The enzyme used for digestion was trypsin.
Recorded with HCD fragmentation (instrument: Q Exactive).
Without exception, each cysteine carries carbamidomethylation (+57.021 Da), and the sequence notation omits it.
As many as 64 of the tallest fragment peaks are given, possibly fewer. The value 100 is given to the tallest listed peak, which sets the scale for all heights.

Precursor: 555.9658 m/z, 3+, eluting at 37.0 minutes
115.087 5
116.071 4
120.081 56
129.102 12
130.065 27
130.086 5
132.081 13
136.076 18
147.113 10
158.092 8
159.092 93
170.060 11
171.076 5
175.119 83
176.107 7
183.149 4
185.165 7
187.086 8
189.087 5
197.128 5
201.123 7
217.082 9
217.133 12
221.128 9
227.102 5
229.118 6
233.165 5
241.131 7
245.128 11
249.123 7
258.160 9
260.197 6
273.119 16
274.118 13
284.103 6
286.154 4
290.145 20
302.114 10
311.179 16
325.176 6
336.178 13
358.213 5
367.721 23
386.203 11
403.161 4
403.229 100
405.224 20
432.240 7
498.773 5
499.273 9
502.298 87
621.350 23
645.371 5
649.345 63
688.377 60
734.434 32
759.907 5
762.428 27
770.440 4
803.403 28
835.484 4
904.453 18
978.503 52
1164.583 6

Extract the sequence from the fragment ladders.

Converting the precursor at m/z 555.9658 (3+) to neutral mass gives 1664.876 Da.

y series from the C-terminal end, starting value H2O + H+ (19.018):
y1 175.119: +156.101 = R
y2 290.145: +115.026 = D
y3 403.229: +113.084 = L/I
y4 502.298: +99.069 = V
y5 688.377: +186.079 = W
y6 803.403: +115.026 = D
y7 904.453: +101.050 = T
What remains between the final y ion and the whole peptide (MH+)? 761.43 = residues left unassigned

Reading from the N-terminal end, the b series starts at a proton (1.007):
b2 249.123: +248.116 = a gap, perhaps F + T
b3 405.224: +156.101 = R
b5 649.345: +244.121 = a gap, perhaps F + P, or L/I + M
b6 762.428: +113.083 = L/I
b8 978.503: +216.075 = a gap, perhaps D + T, or E + S
b9 1164.583: +186.080 = W

Reading, N- to C-terminus: [gap 248.116]R[gap 244.121]LTDWVLDR (unresolved stretches are given as masses). L stands for leucine or isoleucine, which have the same mass.

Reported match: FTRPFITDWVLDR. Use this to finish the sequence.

- FT: calculated 248.116, observed 248.116
- PF: calculated 244.121, observed 244.121
Its calculated mass is 1664.867 Da, and the precursor gives 1664.876.

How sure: confident
Fragment assignments: 175.119: y1+, 290.145: y2+, 403.229: y3+, 502.298: y4+, 688.377: y5+, 803.403: y6+, 904.453: y7+, 759.907: y12++, 249.123: b2+, 405.224: b3+, 649.345: b5+, 325.176: b5++, 762.428: b6+, 432.240: b7++, 978.503: b8+, 1164.583: b9+, 158.092: y1-NH3+, 273.119: y2-NH3+, 386.203: y3-NH3+, 336.178: y5-NH3++, 221.128: a2+, 621.350: a5+, 734.434: a6+, 189.087: int TD-CO, 201.123: int LD-CO, 217.082: int TD, 217.133: int PF-CO, 229.118: int LD, 245.128: int PF, 258.160: int WV-CO, 274.118: int DW-CO, 286.154: int WV, 302.114: int DW, 358.213: int PFI, 403.161: int TDW, 120.081: F immonium, 159.092: W immonium